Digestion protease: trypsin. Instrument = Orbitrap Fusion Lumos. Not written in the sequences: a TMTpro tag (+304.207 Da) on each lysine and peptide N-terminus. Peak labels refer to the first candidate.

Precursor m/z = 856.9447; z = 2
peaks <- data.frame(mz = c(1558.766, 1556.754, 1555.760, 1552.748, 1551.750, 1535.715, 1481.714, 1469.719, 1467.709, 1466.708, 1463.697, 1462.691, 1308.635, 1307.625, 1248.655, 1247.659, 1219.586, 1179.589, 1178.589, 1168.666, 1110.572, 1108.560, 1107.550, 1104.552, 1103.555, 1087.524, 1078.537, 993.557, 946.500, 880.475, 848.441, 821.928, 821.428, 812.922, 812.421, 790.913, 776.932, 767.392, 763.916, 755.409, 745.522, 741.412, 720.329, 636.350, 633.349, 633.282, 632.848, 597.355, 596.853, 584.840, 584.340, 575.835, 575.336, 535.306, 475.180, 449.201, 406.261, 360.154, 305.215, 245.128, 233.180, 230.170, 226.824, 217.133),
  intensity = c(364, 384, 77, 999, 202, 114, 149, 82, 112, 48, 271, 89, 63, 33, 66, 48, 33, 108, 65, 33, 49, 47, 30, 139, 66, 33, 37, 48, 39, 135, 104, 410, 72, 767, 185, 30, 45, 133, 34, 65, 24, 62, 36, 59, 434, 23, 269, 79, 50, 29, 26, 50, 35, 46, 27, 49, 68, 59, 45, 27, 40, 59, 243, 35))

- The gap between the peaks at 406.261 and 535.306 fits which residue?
  Observed 129.045, residue mass 129.043, matched to glutamate (E).

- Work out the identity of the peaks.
  632.848 b8(2+)
812.421 b11(2+)
880.475 b5
767.392 b4
848.441 parent-NH3(2+)
406.261 b1
1248.655 b8-NH3+i
1178.589 y10
636.350 b3
449.201 y4
993.557 b6
1247.659 b8-NH3
535.306 b2
305.215 intact tag
946.500 y8
720.329 y6
575.336 b7(2+)
1307.625 y11

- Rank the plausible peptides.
  TETMILRDPFDA
Estimated confidence: confident

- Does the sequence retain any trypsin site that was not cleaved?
  Missed cleavages: 1; C-terminal to R7.

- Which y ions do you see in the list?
  y4, y6, y8, y10 and y11.

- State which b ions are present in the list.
  b1, b2, b3, b4, b5, b6, b7, b8 and b11.

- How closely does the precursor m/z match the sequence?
  The calculated m/z comes out at 856.9461, for an error of -1.6 ppm.